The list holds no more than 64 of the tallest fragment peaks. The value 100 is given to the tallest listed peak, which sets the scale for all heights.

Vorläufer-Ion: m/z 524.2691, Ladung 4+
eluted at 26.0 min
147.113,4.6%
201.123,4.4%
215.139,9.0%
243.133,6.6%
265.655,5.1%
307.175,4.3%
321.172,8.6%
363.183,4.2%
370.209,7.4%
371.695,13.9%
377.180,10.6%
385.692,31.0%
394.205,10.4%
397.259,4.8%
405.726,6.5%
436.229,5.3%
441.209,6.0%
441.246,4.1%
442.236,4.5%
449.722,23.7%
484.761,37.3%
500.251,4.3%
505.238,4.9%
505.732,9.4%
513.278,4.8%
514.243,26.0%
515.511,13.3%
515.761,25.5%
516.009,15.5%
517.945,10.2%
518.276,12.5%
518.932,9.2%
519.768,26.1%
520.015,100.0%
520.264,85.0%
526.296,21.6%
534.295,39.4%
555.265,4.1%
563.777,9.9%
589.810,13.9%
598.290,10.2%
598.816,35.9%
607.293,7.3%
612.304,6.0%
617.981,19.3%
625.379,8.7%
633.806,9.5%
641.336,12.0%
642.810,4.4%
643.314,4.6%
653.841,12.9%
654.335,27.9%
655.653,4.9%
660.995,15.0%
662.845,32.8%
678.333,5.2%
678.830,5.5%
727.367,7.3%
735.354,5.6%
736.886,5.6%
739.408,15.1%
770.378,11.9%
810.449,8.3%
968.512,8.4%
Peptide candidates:
- LERNQEQEVSAANVEHLK 99%
Modifications: none
Calculated mass: 2093.0501 Da
Explained intensity: 82%
Order not fixed by the main ion series: R3-N4, H16-L17
Ions assigned:
* 147.113 = y1+
* 397.259 = y3+
* 526.296 = y4+
* 739.408 = y6+
* 370.209 = y6++
* 810.449 = y7+
* 405.726 = y7++
* 441.246 = y8++
* 968.512 = y9+
* 484.761 = y9++
* 534.295 = y10++
* 598.816 = y11++
* 662.845 = y12++
* 442.236 = y12+++
* 727.367 = y13++
* 617.981 = y16+++
* 660.995 = y17+++
* 243.133 = b2+
* 513.278 = b4+
* 641.336 = b5+
* 321.172 = b5++
* 770.378 = b6+
* 385.692 = b6++
* 449.722 = b7++
* 514.243 = b8++
* 563.777 = b9++
* 607.293 = b10++
* 642.810 = b11++
* 678.333 = b12++
* 735.354 = b13++
* 589.810 = y11-H2O++
* 653.841 = y12-H2O++
* 654.335 = y12-NH3++
* 377.180 = b6-NH3++
* 441.209 = b7-NH3++
* 505.238 = b8-H2O++
* 505.732 = b8-NH3++
* 555.265 = b9-NH3++
* 598.290 = b10-H2O++
* 633.806 = b11-H2O++
* 215.139 = a2+
* 519.768 = parent-H2O++++
* 520.015 = parent-NH3++++
* 520.264 = parent-NH3++++ 13C
* 643.314 = b11++ 13C
* 678.830 = b12++ 13C

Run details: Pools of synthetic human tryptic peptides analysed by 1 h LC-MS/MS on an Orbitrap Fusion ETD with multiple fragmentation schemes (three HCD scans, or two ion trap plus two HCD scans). Conditions of this sample: run type: standard. Fragmentation used: HCD. Source: synthetic peptides.